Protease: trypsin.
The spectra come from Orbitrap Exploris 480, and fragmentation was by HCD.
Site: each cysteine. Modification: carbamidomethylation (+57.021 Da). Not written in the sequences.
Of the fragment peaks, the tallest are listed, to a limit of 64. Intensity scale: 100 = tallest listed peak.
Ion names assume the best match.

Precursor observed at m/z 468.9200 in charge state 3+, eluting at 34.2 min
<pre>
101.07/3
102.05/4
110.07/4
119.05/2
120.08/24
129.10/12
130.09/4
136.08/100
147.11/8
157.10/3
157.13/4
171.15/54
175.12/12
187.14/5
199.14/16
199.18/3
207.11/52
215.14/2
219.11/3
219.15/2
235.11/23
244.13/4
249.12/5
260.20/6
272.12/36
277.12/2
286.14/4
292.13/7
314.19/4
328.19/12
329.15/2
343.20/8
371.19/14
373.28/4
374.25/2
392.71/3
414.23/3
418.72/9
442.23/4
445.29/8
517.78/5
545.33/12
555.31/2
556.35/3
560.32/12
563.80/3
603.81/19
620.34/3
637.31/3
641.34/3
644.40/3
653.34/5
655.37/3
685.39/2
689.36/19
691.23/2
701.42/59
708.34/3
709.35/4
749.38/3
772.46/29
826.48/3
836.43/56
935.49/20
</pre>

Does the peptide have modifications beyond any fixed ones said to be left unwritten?
No, none to report.

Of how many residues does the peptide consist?
13 residues in total.

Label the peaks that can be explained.
175.12 is y1 +R | 374.25 is y3 +AK | 445.29 is y4 +A | 560.32 is y5 +D | 689.36 is y6 +E | 836.43 is y7 +F | 418.72 is y7^2 | 935.49 is y8 +V | 517.78 is y9^2 +V | 603.81 is y11^2 +GD | 653.34 is y12^2 +V | 199.14 is b2 +VV | 371.19 is b4 +GD | 171.15 is a2 | 343.20 is a4 | 272.12 is internal-VGD | 102.05 is E immonium | 120.08 is F immonium

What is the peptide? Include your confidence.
{"VVGDVVFEDAAKR": "99%"}
Another precursor seems to contribute: YAGVGDIIK, 2+, precursor 468.26. Ions: 147.11 is y1 | 235.11 is b2 | 260.20 is y2 | 292.13 is b3 | 373.28 is y3 | 545.33 is y5 | 644.40 is y6 | 701.42 is y7 | 772.46 is y8